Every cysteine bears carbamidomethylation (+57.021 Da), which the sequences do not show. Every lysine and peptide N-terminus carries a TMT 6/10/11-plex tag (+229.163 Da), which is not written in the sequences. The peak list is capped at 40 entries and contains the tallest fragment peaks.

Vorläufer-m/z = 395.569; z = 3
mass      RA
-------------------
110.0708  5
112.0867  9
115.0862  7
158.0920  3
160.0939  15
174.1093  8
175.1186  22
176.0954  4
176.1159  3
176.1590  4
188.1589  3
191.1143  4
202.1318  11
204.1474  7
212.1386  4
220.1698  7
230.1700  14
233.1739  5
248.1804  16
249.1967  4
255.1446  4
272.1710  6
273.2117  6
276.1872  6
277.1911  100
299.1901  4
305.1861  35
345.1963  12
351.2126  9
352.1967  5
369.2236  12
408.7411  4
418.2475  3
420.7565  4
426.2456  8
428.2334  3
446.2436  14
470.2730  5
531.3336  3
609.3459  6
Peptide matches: {"DTLRTPPR": 0.99}
PTMs: only the fixed ones; Formula: C48[13C]4H90N15[15N]O15; Calculated monoisotopic mass: 1183.6876 Da; Explained intensity: 34%; Backbone bonds with an ion: 6 of 7; Source protein: Serine/arginine repetitive matrix protein 2 (SRRM2, Q9UQ35); Organism: Homo sapiens; Neutral mass: 1183.685 Da; Stretches of unproven order: L3-R4
Peaks accounted for: 112.09 immonium R-NH3 | 158.09 y1-NH3 | 175.12 y1 | 230.17 tag ion | 255.14 y2-NH3 | 272.17 y2 | 345.20 b1 | 351.21 y3-H2O | 352.20 y3-NH3 | 369.22 y3 | 408.74 b5 2+ | 418.25 a2 | 420.76 y7 2+ | 428.23 b2-H2O | 446.24 b2 | 470.27 y4 | 531.33 a3 | 609.35 y5-NH3

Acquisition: The material is from Homo sapiens. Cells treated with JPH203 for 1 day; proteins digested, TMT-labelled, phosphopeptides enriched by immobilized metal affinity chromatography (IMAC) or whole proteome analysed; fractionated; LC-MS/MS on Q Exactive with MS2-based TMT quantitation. Recorded for this sample: strain: KKU-213; material: biliary tract cancer cells; extract: IMAC phosphopeptide enrichment. The digest was prepared with trypsin. Measured on Q Exactive.